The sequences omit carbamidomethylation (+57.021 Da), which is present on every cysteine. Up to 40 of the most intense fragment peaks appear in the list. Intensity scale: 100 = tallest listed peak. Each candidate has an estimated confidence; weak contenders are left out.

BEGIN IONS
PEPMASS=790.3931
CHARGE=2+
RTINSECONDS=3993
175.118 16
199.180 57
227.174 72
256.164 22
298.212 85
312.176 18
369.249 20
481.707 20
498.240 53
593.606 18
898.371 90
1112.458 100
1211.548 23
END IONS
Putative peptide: ILAAVDVGNNDGEHR
Chance of being right: 0.50
Other possibilities: IIAAVDVGNNDGEHR (0.50)
I/L variants: identical fragment masses.
Precursor neutral mass: 1578.772 Da
Peak labels for the first candidate:
| m/z | ion |
|---|---|
| 1112.458 | y10 |
| 898.371 | y8 |
| 298.212 | b3 |
| 227.174 | b2 |
| 199.180 | a2 |
| 498.240 | y4 |
| 1211.548 | y11 |
| 256.164 | LAA internal |
| 369.249 | b4 |
| 312.176 | y2 |
| 175.118 | y1 |

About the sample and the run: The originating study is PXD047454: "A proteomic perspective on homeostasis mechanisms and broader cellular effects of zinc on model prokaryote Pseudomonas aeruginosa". Organism: Pseudomonas aeruginosa PAO1. Conditions of this sample: material: cells; medium: M9 minimal medium; time: 16 h (mid-log phase). Protein digestion was performed with trypsin. The experiment used Q Exactive as its mass spectrometer.